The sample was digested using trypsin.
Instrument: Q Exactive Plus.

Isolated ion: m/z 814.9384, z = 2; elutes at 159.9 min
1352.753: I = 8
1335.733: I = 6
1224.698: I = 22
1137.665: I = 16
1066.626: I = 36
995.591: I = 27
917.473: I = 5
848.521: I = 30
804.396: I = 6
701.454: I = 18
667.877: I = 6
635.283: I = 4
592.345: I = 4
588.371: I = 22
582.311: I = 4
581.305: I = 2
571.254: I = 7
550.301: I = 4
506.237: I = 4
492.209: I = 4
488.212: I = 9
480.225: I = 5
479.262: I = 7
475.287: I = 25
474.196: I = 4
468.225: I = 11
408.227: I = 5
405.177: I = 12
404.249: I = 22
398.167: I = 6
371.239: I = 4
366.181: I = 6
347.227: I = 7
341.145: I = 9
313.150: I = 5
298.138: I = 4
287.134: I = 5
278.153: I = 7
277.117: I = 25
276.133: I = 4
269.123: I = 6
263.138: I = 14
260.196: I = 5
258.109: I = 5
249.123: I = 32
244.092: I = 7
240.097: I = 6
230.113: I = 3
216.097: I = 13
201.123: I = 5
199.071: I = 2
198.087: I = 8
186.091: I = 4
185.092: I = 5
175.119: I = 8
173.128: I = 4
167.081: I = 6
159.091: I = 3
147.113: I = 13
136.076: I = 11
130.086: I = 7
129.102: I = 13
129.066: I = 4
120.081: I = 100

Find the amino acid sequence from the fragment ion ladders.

The 2+ precursor at m/z 814.9384 corresponds to a neutral mass of 1627.862 Da.

From the C-terminus, the y series, with water plus one proton (19.018) as its origin:
y1 147.113: +128.095 = K
y2 260.196: +113.083 = L/I
y3 347.227: +87.031 = S
y4 404.249: +57.022 = G
y5 475.287: +71.038 = A
y6 588.371: +113.084 = L/I
y7 701.454: +113.083 = L/I
y8 848.521: +147.067 = F
y9 995.591: +147.070 = F
y10 1066.626: +71.035 = A
y11 1137.665: +71.039 = A
y12 1224.698: +87.033 = S
y13 1352.753: +128.055 = Q
MH+ - last y ion: 276.12 = possibly E + F (order not shown)

Take a proton (1.007) as the start and read the b series from the N-terminus:
b2 277.117: +276.110 = possibly E + F (order not shown)
b3 405.177: +128.060 = Q
b4 492.209: +87.032 = S

That gives [276.110 Da]QSAAFFLLAGSLK; these steps do not settle the rest. I and L are not distinguished.

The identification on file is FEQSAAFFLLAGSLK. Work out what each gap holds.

276.110 = FE (calculated 276.111)
Total: 1627.861 Da calculated, 1627.862 Da from the precursor.

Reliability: 99%
Labelled peaks: 147.113 is y1 | 260.196 is y2 | 347.227 is y3 | 404.249 is y4 | 475.287 is y5 | 588.371 is y6 | 701.454 is y7 | 848.521 is y8 | 995.591 is y9 | 1066.626 is y10 | 1137.665 is y11 | 1224.698 is y12 | 1352.753 is y13 | 277.117 is b2 | 405.177 is b3 | 492.209 is b4 | 129.102 is y1-H2O | 130.086 is y1-NH3 | 1335.733 is y13-NH3 | 667.877 is y13-H2O^2+ | 474.196 is b4-H2O | 249.123 is a2 | 129.066 is internal AG | 173.128 is internal SL-CO | 198.087 is internal QS-H2O | 201.123 is internal SL | 216.097 is internal QS | 230.113 is internal SAA | 240.097 is internal EQ-H2O | 258.109 is internal EQ | 269.123 is internal QSA-H2O | 287.134 is internal QSA | 366.181 is internal AFF | 408.227 is internal FFL | 479.262 is internal AFFL | 120.081 is F immonium